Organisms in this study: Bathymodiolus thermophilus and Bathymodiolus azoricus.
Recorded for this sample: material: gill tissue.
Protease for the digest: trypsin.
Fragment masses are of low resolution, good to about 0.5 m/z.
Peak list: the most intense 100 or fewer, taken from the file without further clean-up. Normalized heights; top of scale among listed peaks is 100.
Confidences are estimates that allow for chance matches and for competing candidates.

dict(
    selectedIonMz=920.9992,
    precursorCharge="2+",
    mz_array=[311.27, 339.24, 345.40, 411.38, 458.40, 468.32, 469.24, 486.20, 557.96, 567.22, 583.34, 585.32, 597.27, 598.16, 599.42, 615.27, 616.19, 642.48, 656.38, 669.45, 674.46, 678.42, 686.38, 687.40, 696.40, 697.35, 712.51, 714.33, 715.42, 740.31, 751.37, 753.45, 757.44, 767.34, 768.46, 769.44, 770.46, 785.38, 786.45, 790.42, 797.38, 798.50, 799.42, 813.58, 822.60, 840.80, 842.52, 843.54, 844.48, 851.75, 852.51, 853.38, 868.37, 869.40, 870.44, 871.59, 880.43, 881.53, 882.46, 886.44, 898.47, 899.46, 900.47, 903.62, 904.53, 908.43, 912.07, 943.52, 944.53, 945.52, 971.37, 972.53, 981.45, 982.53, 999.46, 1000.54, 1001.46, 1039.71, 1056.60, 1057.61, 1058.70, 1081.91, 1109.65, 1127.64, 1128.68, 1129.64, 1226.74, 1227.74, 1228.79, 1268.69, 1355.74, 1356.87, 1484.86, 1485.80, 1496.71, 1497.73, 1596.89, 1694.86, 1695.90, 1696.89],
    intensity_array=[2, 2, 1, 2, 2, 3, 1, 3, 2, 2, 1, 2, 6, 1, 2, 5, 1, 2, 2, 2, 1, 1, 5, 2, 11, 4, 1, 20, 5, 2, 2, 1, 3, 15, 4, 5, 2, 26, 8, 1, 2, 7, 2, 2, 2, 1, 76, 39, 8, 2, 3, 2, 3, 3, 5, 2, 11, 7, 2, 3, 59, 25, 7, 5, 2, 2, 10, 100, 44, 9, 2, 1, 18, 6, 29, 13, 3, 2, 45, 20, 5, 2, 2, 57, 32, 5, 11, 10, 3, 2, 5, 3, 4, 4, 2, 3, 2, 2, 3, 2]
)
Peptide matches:
#1 EGGIEEVAITPATDIVVK | 0.99
Mods: none; Elemental formula: C81H137N19O29; Mass error: +0.5 ppm; Explained intensity: 84%; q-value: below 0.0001
What each peak is: 458.40 y4 | 468.32 b5-18 | 469.24 b5-18 isotope | 486.20 b5 | 597.27 b6-18 | 598.16 b6-18 isotope | 615.27 b6 | 616.19 b6 isotope | 656.38 y6-18 | 686.38 a7 | 696.40 b7-18 | 714.33 b7 | 715.42 b7 isotope | 757.44 a8 | 767.34 b8-18 | 768.46 b8-18 isotope | 785.38 b8 | 786.45 b8 isotope | 842.52 y8 | 843.54 y8 isotope | 870.44 a9 | 880.43 b9-18 | 881.53 b9-18 isotope | 898.47 b9 | 899.46 b9 isotope | 912.07 precursor-18^2 | 943.52 y9 | 944.53 y9 isotope | 981.45 b10-18 | 982.53 b10-18 isotope | 999.46 b10 | 1000.54 b10 isotope | 1056.60 y10 | 1057.61 y10 isotope | 1109.65 y11-18 | 1127.64 y11 | 1128.68 y11 isotope | 1226.74 y12 | 1227.74 y12 isotope | 1355.74 y13 | 1356.87 y13 isotope | 1484.86 y14 | 1485.80 y14 isotope | 1496.71 b15 | 1694.86 b17 | 1695.90 b17 isotope